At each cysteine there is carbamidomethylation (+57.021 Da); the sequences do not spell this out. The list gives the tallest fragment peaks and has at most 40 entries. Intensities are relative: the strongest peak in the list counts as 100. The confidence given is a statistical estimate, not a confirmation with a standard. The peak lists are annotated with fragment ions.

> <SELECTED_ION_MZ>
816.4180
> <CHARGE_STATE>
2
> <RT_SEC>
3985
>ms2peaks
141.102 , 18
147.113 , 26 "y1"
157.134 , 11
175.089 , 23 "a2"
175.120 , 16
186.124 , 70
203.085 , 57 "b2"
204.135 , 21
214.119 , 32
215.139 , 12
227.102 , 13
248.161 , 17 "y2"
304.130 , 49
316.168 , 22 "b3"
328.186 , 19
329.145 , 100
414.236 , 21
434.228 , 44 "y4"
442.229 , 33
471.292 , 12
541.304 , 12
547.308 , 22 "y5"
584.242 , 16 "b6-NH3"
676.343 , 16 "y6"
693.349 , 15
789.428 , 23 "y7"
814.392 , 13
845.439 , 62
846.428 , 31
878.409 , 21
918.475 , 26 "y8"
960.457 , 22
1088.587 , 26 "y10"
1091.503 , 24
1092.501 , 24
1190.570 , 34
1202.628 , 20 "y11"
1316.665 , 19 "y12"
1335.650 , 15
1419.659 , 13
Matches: {"MAINNGLEIEIGETK": 0.99}
Molecular formula: C69H118N18O25S; Theoretical neutral mass: 1630.8236 Da; Precursor mass error: -1.3 ppm; Explained intensity: 33%; Cleavages seen: 11 of 14; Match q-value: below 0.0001; Species: Bos taurus; Measured neutral mass: 1630.821 Da; Order not fixed by the main ion series: M1-A2, G6-L7, G12-E13

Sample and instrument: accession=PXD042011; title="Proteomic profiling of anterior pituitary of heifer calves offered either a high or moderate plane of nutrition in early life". The sample analysed here came from Bos taurus. Sample conditions: material: anterior pituitary; time: 21 weeks of age. Digestion was done with trypsin. Peptides were fragmented with HCD and the spectra were recorded on Q Exactive HF.